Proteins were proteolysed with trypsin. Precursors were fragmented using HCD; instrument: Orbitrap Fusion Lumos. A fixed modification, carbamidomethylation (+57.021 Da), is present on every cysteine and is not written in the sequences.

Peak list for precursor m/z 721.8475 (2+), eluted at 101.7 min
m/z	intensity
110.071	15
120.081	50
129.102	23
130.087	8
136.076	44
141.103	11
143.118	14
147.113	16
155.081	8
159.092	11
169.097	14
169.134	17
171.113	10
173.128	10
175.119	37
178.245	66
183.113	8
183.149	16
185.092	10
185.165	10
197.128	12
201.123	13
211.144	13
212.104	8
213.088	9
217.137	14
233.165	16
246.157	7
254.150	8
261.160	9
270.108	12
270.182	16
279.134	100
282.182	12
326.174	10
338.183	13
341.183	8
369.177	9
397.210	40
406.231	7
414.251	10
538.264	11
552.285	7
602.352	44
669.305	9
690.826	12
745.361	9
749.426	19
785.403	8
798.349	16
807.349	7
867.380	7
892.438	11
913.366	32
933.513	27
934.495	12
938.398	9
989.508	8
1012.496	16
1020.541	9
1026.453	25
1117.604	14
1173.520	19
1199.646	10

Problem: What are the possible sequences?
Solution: GVLFLDEMAEYR
Confidence: 90%

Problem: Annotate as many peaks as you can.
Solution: 120.081: imm. F; 129.102: a2; 136.076: imm. Y; 175.119: y1; 270.182: b3; 338.183: y2; 538.264: y4; 669.305: y5; 798.349: y6; 913.366: y7; 1026.453: y8; 1173.520: y9

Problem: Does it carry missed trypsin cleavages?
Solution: The peptide contains none.

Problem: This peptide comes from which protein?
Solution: Mg chelatase-related protein (Moth_1022, Q2RJQ3), residues 300 to 311 (shared; other genes: 1).

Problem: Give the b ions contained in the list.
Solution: b3.